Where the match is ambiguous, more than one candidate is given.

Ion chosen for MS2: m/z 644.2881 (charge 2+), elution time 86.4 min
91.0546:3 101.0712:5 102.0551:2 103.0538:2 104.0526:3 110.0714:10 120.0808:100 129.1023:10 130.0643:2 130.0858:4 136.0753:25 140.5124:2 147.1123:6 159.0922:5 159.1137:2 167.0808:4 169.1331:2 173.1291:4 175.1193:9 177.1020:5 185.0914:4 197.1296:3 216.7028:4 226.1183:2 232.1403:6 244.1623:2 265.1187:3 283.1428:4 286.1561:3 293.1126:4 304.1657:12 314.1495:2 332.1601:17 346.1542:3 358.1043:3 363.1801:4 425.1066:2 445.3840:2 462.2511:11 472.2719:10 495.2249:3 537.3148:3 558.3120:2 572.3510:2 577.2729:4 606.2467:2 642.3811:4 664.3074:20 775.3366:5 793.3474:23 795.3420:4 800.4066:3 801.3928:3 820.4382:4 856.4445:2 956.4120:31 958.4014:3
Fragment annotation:
- 102.0551: E immonium
- 104.0526: M immonium
- 120.0808: F immonium
- 136.0753: Y immonium
- 167.0808: b2-H2O+
- 175.1193: y1+
- 185.0914: b2+
- 232.1403: y2+
- 265.1187: YE-CO internal
- 293.1126: YE internal
- 304.1657: a3+
- 314.1495: b3-H2O+
- 332.1601: b3+
- 346.1542: y3-NH3+
- 363.1801: y3+
- 462.2511: y4+
- 495.2249: b4+
- 577.2729: y5+
- 606.2467: b5-H2O+
- 664.3074: y6+
- 775.3366: y7-H2O+
- 793.3474: y7+
- 956.4120: y8+
Peptide call: (fo)-VGFYESDVMGR (0.85); else other (0.15)
Calculated monoisotopic mass: 1286.5601 Da
Cleavages seen: 9 of 10
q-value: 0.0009
Measured neutral mass: 1286.562 Da
Order taken from the database: V1-G2

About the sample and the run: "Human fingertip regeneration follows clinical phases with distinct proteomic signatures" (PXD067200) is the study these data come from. This one is from Homo sapiens. Experimental condition: material: wound fluid; clinical group: fingertip amputation wound; treatment: silicone finger cap. Cleaved with trypsin. Data acquired on Q Exactive HF.